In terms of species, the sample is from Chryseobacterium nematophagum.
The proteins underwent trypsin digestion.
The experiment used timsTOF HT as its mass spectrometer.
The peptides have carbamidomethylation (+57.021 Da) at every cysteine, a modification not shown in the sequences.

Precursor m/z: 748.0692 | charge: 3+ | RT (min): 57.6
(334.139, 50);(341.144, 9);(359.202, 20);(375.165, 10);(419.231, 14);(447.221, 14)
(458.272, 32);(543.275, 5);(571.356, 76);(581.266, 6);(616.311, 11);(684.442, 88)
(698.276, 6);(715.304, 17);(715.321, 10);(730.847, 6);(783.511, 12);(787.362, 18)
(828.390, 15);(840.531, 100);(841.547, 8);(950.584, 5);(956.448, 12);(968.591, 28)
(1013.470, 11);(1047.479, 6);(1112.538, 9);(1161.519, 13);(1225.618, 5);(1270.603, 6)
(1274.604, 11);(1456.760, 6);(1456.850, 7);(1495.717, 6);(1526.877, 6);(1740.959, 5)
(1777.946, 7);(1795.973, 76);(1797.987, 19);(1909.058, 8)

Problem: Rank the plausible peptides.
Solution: AFDLPN[+0.9840]GAPYNLQGVIIVPSR
P(correct): 95%
Runners-up: n/a

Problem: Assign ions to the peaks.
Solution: 334.139 [b3], 341.144 [int(PN[+0.9840]GA)], 359.202 [y3], 375.165 [int(PYN)], 419.231 [a4], 447.221 [b4], 458.272 [y4], 571.356 [y5], 616.311 [int(PYNLQ)], 684.442 [y6], 783.511 [y7], 787.362 [b8], 840.531 [y8], 950.584 [y9-18], 968.591 [y9], 1047.479 [b10], 1161.519 [b11], 1274.604 [b12], 1526.877 [y14], 1777.946 [y17-18], 1795.973 [y17], 1909.058 [y18]

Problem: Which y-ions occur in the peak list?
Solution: y3, y4, y5, y6, y7, y8, y9, y14, y17 and y18.

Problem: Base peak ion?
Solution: m/z 840.531 is assigned as y8, that is, the last 8 residues (GVIIVPSR), charge 1+.

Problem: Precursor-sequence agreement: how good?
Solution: The mass error is +2.9 ppm, as the calculated m/z is 748.0671.

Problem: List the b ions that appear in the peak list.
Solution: b3, b4, b8, b10, b11 and b12.